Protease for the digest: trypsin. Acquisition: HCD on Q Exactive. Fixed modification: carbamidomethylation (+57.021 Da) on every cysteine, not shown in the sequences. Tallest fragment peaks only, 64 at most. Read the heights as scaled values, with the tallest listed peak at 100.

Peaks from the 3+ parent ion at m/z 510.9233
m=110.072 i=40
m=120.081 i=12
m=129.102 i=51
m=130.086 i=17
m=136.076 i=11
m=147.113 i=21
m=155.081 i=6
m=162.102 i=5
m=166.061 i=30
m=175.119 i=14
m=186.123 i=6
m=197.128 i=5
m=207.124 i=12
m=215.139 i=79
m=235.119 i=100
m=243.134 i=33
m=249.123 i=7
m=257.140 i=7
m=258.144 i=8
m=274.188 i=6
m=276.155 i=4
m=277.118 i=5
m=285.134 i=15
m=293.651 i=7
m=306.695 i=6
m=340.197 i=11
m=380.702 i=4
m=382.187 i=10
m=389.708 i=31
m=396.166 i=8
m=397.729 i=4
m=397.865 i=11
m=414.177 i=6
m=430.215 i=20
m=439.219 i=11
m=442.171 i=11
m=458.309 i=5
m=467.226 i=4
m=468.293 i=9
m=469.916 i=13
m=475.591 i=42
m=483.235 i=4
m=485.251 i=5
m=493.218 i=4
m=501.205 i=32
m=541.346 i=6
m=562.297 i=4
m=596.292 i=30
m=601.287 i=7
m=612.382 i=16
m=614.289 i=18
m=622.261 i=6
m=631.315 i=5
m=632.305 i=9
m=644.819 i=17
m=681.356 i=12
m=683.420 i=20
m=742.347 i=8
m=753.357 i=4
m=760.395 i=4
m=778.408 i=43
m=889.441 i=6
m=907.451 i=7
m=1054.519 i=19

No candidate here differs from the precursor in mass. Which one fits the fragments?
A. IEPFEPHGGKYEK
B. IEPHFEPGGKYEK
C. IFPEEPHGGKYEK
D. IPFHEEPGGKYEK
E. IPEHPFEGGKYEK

B
b and y ions that find a matching peak: 7 for A, 12 for B, 4 for C, 8 for D and 6 for E.

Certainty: confident, 99%
Annotation:
147.11	y1+
276.16	y2+
439.22	y3+
681.36	y6+
778.41	y7+
389.71	y7++
907.45	y8+
1054.52	y9+
596.29	y10++
397.87	y10+++
644.82	y11++
430.22	y11+++
243.13	b2+
753.36	b6+
129.10	y1-H2O+
130.09	y1-NH3+
258.14	y2-H2O+
760.40	y7-H2O+
380.70	y7-H2O++
889.44	y8-H2O+
215.14	a2+
155.08	int. PG
186.12	int. GK
207.12	int. PH-CO
235.12	int. PH
249.12	int. FE-CO
257.14	int. HF-CO
277.12	int. FE
285.13	int. HF
340.20	int. PGGK
382.19	int. PHF
396.17	int. HFE-H2O
414.18	int. HFE
632.31	int. PGGKYE
110.07	Imm-H
120.08	Imm-F
136.08	Imm-Y